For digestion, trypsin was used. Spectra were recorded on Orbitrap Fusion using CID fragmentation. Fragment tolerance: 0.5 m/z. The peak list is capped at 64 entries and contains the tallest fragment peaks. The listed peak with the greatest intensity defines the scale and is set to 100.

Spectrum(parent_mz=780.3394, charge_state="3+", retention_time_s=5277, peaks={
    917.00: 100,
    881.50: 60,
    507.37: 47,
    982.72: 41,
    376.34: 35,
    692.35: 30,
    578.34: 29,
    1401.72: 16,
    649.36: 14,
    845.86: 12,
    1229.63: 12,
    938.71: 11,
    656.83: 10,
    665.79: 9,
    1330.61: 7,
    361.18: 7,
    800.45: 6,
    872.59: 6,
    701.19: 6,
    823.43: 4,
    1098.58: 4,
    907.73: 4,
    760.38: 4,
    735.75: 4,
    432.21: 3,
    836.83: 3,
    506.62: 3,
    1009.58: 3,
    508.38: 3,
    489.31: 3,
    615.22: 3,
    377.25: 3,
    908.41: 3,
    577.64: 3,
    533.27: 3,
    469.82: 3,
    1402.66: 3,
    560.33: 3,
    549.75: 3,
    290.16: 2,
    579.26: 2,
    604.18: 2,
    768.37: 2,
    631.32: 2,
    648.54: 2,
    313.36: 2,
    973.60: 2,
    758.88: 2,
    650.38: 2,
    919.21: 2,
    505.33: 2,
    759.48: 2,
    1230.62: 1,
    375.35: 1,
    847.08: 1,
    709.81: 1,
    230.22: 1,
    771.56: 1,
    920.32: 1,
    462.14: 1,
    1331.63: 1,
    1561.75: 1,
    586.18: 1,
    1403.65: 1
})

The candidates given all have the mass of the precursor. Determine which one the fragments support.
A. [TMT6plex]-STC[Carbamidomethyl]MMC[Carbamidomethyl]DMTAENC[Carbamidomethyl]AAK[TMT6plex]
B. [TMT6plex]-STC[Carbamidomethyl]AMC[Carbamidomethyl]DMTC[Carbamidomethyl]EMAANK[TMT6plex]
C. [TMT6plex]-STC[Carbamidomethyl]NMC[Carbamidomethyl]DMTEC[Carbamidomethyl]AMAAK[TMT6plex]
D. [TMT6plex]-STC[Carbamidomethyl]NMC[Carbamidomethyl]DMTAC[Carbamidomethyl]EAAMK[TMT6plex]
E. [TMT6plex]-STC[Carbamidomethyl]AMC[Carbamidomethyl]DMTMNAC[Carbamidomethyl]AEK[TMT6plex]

D fits best.

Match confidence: 99%
Marked peaks:
376.34,y1
507.37,y2
649.36,y4
938.71,y6
469.82,y6++
1009.58,y7
692.35,b4
823.43,b5
1098.58,b7
1229.63,b8
615.22,b8++
1330.61,b9
665.79,b9++
1401.72,b10
845.86,b12++
917.00,b14++
982.72,b15++
489.31,y2-H2O
760.38,y5-H2O
656.83,b9-H2O++
836.83,b12-H2O++
578.34,y3 or b3
881.50,y13++ or b13++
377.25,y1 isotope
508.38,y2 isotope
650.38,y4 isotope
1230.62,b8 isotope
1331.63,b9 isotope
1402.66,b10 isotope